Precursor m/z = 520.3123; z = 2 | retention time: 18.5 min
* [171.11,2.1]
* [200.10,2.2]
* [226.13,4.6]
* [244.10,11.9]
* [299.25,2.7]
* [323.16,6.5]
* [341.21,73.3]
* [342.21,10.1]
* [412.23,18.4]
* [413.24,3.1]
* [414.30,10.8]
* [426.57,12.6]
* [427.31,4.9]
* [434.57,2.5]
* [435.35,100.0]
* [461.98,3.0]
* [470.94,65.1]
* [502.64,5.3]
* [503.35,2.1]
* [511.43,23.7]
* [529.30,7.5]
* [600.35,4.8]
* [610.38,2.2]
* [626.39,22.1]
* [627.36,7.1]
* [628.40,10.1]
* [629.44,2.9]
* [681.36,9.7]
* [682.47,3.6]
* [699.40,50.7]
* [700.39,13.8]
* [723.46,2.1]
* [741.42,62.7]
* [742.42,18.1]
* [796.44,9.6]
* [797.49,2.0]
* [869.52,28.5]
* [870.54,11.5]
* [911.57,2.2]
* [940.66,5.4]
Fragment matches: b2 171.11 | y2-H2O 226.13 | y2 244.10 | b3 299.25 | y3-H2O 323.16 | y3 341.21 | y4 412.23 | y4 isotope 413.24 | b4 414.30 | y8²⁺ 435.35 | y9²⁺ 470.94 | precursor-H2O²⁺ 511.43 | a6 600.35 | b6-H2O 610.38 | y6 626.39 | y6 isotope 627.36 | b6 628.40 | b6 isotope 629.44 | b7-H2O 681.36 | b7 699.40 | b7 isotope 700.39 | y7-H2O 723.46 | y7 741.42 | y7 isotope 742.42 | b8 796.44 | b8 isotope 797.49 | y8 869.52 | y8 isotope 870.54 | y9 940.66
Possible sequences:
1. VAKDTIAPPK 99%
PTMs: none; Formula: C47H82N12O14; Theoretical neutral mass: 1038.6073 Da; Backbone bonds with an ion: 7 of 9; Source protein: Viral histone-like protein (GRAN_1759, A0A4Q0T8T8); Position in protein: 88-97

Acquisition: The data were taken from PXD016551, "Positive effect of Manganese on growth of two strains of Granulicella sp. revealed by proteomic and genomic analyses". The specimen is from Granulicella sp. Sample details: strain: 5B5; genome: CP046444; material: cells (cytosolic protein extract); time: day 4 of growth; medium: PSYL5 medium. Proteins were subjected to digestion with trypsin. Tandem mass spectra were obtained on LTQ Orbitrap Velos by means of CID fragmentation. Fragment masses are of low resolution, good to about 0.5 m/z.